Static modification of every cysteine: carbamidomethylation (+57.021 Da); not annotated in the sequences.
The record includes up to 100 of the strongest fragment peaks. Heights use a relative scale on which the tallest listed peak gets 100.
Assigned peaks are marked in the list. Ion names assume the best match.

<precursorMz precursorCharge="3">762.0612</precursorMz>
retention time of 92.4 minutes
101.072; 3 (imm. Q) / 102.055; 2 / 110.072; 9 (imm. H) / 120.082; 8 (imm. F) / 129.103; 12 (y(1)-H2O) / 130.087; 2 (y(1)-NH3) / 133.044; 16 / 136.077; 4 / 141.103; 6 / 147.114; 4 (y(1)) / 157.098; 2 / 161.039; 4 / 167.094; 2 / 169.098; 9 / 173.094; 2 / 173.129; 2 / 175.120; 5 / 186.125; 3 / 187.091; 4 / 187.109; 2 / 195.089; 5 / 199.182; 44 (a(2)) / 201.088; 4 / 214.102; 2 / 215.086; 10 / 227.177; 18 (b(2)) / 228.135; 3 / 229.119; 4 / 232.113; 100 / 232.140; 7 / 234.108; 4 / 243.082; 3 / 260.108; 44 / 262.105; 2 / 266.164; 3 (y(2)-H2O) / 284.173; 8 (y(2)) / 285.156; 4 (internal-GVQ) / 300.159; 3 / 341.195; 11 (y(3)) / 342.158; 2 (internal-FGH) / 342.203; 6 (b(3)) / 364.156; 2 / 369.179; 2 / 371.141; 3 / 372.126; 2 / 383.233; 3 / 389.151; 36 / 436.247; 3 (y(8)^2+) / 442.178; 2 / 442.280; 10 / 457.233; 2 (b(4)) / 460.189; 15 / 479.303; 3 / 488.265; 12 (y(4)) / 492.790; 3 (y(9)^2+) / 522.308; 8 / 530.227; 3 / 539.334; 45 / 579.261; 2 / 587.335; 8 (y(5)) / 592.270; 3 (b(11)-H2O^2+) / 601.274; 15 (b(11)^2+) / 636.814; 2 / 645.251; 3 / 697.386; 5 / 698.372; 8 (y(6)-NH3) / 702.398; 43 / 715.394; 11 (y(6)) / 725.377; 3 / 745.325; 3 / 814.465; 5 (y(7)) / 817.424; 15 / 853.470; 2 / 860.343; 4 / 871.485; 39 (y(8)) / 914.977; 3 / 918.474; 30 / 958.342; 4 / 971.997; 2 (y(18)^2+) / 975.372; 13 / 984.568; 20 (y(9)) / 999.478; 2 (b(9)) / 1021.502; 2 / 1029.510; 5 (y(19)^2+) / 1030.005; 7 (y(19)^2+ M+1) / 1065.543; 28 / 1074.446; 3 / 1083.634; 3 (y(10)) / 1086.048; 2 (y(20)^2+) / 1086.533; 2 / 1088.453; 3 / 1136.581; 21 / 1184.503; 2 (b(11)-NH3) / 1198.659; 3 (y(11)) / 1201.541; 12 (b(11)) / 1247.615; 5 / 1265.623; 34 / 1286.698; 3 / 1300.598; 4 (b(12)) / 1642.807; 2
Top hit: LLDDGKNDQSDVLGVQVFGHK, almost certain, 99%
Mods: none
Error: +5.4 ppm
Explained intensity: 33%
Protein: Dihydroorotate dehydrogenase (quinone), mitochondrial (URA9, Q874I4)
Precursor neutral mass: 2283.162 Da

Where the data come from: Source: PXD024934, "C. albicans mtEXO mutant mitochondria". The sample was taken from Candida albicans. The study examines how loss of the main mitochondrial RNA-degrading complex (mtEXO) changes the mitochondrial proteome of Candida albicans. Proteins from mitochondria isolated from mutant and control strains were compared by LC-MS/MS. Conditions of this sample: material: isolated mitochondria; extract: FASP trypsin digest. Proteolysis was carried out with trypsin. The spectra come from LTQ Orbitrap Elite, and fragmentation was by HCD.